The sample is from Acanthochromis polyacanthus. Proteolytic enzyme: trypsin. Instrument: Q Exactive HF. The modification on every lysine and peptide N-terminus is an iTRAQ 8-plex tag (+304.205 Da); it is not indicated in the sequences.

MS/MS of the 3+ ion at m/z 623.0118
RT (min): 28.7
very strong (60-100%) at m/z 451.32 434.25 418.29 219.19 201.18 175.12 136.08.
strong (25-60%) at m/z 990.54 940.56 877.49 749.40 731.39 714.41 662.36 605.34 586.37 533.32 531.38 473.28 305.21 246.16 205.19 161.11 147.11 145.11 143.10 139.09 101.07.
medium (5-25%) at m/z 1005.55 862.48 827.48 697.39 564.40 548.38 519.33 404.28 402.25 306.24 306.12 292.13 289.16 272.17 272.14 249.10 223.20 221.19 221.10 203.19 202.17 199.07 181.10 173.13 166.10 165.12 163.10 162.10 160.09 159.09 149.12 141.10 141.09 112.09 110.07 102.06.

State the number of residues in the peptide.
13 residues long.

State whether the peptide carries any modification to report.
None.

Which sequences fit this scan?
{"EVESLQYQLAINR": 0.99}

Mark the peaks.
101.07 is immonium Q | 102.06 is immonium E | 112.09 is immonium R-17 | 136.08 is immonium Y | 175.12 is y1 | 272.14 is y2-17 | 289.16 is y2 | 305.21 is whole tag | 402.25 is y3 | 434.25 is b1 | 473.28 is y4 | 533.32 is b2 | 586.37 is y5 | 662.36 is b3 | 697.39 is y6-17 | 731.39 is b4-18 | 749.40 is b4 | 862.48 is b5 | 877.49 is y7 | 990.54 is b6 | 1005.55 is y8

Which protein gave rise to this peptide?
Guanine nucleotide binding protein (G protein), gamma 13a (A0A3Q1ECE1), residues 12 to 24.